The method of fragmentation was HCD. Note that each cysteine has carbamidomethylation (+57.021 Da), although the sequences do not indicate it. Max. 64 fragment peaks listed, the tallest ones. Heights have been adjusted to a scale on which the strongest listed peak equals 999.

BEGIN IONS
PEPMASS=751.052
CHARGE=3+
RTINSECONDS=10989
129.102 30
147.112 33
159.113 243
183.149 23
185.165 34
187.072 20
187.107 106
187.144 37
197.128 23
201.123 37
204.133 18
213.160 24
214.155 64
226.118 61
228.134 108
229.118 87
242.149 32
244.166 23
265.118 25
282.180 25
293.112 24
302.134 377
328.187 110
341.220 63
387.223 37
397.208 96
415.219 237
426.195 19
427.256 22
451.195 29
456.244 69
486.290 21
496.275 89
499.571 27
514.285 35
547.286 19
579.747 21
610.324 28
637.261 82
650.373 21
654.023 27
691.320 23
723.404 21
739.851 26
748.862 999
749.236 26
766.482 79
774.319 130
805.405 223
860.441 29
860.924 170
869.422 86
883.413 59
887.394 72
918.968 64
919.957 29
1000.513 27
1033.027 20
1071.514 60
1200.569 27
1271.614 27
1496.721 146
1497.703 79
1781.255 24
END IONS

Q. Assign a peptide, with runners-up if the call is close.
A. SVDLVQIPQAEALLHADCSGK
Est. probability: 0.99

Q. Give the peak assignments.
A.
m/z 147.112: y1
m/z 204.133: y2
m/z 451.195: y4
m/z 637.261: y6
m/z 774.319: y7
m/z 887.394: y8
m/z 1071.514: y10
m/z 1200.569: y11
m/z 1271.614: y12
m/z 1496.721: y14
m/z 748.862: y14(2+)
m/z 805.405: y15(2+)
m/z 869.422: y16(2+)
m/z 918.968: y17(2+)
m/z 1033.027: y19(2+)
m/z 187.107: b2
m/z 302.134: b3
m/z 415.219: b4
m/z 514.285: b5
m/z 129.102: y1-H2O
m/z 691.320: y13-H2O(2+)
m/z 739.851: y14-H2O(2+)
m/z 860.441: y16-H2O(2+)
m/z 860.924: y16-NH3(2+)
m/z 397.208: b4-H2O
m/z 496.275: b5-H2O
m/z 159.113: a2
m/z 387.223: a4
m/z 486.290: a5
m/z 185.165: int(LV-CO)
m/z 187.072: int(AD)
m/z 201.123: int(DL-CO)
m/z 213.160: int(LV)
m/z 214.155: int(QI-CO)
m/z 226.118: int(PQ)
m/z 228.134: int(VQ)
m/z 229.118: int(DL)
m/z 242.149: int(QI)
m/z 328.187: int(VDL)
m/z 341.220: int(LVQ)
m/z 426.195: int(PQAE)
m/z 427.256: int(VDLV)
m/z 456.244: int(DLVQ)

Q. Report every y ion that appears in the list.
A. y1, y2, y4, y6, y7, y8, y10, y11, y12, y14, y15, y16, y17 and y19.

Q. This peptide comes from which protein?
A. Tapasin-related protein (TAPBPL, Q9BX59), residues 98 to 118.

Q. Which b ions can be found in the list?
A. b2, b3, b4 and b5.

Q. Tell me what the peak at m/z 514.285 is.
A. Assignment for m/z 514.285: b5, i.e. the first 5 residues (SVDLV), charge 1+.